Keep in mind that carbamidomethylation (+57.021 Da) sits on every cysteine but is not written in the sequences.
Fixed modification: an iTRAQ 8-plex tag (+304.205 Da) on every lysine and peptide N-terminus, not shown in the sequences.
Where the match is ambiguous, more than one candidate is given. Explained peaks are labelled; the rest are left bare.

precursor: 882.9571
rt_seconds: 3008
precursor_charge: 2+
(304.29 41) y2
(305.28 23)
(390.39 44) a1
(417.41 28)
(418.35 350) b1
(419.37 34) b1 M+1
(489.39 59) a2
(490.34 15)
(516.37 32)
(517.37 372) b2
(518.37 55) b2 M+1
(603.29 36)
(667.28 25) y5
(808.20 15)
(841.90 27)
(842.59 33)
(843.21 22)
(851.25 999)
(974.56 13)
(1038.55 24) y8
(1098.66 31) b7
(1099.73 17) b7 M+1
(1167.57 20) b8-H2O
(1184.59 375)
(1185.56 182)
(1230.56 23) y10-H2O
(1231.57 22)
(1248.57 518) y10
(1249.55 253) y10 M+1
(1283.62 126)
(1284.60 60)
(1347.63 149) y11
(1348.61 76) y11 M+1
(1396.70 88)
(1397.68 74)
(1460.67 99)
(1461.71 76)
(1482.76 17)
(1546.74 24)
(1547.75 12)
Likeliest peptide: LVPLNQESM[+15.9949]EER
Reliability: confident
PTMs: oxidation on M9
Formula: C67[13C]7H125N20[15N]O26S
Matched intensity: 47%
From protein: Nuclear pore complex protein Nup93 (Nup93, Q66HC5)
Location: 719-730
Observed mass: 1763.900 Da
Residues the ladder does not order: P3-L4, N5-E7, S8-E10, E11-R12

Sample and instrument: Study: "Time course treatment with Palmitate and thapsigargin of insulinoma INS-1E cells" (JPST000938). The analysed material came from Rattus rattus. Conditions of this sample: material: INS-1E insulinoma cells; strain: INS-1E. For digestion, trypsin was used. The instrument was LTQ Orbitrap Velos, and the fragmentation method was CID. The fragment scans are low resolution (about ±0.5 m/z).